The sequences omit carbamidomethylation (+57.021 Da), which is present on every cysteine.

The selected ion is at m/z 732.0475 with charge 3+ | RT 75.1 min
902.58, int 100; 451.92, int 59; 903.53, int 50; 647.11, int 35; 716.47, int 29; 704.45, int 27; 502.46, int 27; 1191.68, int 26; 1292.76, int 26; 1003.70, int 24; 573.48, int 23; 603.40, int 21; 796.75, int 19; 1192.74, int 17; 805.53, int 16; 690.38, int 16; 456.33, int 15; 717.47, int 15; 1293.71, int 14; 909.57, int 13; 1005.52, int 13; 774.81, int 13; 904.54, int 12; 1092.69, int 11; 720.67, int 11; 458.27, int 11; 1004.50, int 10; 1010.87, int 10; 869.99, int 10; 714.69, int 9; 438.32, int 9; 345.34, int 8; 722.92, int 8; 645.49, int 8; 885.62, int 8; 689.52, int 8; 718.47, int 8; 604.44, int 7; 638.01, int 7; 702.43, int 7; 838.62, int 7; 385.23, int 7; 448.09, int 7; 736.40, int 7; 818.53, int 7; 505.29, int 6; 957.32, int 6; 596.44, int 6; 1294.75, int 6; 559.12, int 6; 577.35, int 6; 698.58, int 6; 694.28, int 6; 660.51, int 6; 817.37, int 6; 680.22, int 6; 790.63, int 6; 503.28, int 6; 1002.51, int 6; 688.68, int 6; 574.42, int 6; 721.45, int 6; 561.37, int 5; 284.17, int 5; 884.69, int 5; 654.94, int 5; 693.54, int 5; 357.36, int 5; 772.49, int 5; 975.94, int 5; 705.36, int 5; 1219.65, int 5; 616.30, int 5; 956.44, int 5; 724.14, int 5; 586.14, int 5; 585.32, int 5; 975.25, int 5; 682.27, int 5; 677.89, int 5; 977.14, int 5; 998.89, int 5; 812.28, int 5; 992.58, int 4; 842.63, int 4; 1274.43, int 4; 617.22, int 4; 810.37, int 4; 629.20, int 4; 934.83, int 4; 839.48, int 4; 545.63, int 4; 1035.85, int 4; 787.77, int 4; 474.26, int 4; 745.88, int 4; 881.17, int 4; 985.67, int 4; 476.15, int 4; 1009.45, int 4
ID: ALVTAFLTCDVTPTMDLVAR (99%)
Molecular formula: C96H160N24O30S2
Error: +1.5 ppm
Share of listed intensity explained: 61%
Cleavages seen: 14 of 19
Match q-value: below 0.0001
Observed mass: 2193.121 Da
Order not shown by the fragments: A1-L2, V3-A5, C9-D10, V18-A19
Labelled peaks: 345.34 = y3+ | 438.32 = b5-H2O+ | 451.92 = y8++ | 456.33 = b5+ | 458.27 = y4+ | 502.46 = y9++ | 573.48 = y5+ | 574.42 = y5+ isotope | 596.44 = b11++ | 603.40 = b6+ | 604.44 = b6+ isotope | 647.11 = b12++ | 689.52 = y12++ | 704.45 = y6+ | 705.36 = y6+ isotope | 716.47 = b7+ | 717.47 = b7+ isotope | 796.75 = y14++ | 805.53 = y7+ | 869.99 = y15++ | 902.58 = y8+ | 903.53 = y8+ isotope | 1003.70 = y9+ | 1005.52 = y18++ | 1010.87 = b19++ | 1092.69 = b10+ | 1191.68 = b11+ | 1192.74 = b11+ isotope | 1292.76 = b12+ | 1293.71 = b12+ isotope

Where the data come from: The sample was obtained from Cutibacterium granulosum DSM 20700. Enzyme used for proteolysis: trypsin. Measured on Orbitrap Fusion Lumos (CID). Fragment masses are of low resolution, good to about 0.5 m/z.